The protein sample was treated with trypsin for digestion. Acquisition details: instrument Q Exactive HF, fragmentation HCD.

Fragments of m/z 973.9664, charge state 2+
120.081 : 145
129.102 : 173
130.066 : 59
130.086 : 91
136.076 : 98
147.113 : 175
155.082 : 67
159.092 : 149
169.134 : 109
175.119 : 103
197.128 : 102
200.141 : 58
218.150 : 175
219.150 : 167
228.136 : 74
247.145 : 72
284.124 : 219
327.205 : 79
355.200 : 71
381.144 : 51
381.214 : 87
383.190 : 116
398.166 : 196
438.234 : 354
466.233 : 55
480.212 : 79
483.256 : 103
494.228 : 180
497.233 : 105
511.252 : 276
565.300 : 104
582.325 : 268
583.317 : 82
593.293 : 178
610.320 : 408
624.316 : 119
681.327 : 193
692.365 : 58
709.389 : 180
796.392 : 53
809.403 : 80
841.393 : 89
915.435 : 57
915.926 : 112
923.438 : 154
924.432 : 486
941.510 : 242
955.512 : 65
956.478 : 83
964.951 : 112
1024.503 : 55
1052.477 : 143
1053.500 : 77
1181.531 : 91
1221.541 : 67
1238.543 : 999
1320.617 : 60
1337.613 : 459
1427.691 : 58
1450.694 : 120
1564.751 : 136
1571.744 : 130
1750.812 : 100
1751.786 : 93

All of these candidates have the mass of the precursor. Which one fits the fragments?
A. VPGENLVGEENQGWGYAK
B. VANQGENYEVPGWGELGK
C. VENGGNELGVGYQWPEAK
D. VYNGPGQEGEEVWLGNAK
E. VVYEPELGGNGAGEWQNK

A; VPGENLVGEENQGWGYAK. Number of matched b and y ions: 22 for A, 2 for B, 4 for C, 3 for D and 2 for E.

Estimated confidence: confident, 99%
Annotation: 147.113: y1, 218.150: y2, 381.214: y3, 438.234: y4, 624.316: y5, 681.327: y6, 809.403: y7, 923.438: y8, 1052.477: y9, 1181.531: y10, 1238.543: y11, 1337.613: y12, 1450.694: y13, 1564.751: y14, 1750.812: y16, 924.432: y17(2+), 197.128: b2, 383.190: b4, 497.233: b5, 610.320: b6, 709.389: b7, 1024.503: b10, 129.102: y1-18, 130.086: y1-17, 200.141: y2-18, 915.435: y17-18(2+), 915.926: y17-17(2+), 480.212: b5-17, 593.293: b6-17, 692.365: b7-17, 169.134: a2, 355.200: a4, 582.325: a6, 964.951: precursor-18(2+), 155.082: int. PG, 228.136: int. NL, 284.124: int. PGE, 327.205: int. NLV, 398.166: int. PGEN, 511.252: int. PGENL, 136.076: immonium Y, 159.092: immonium W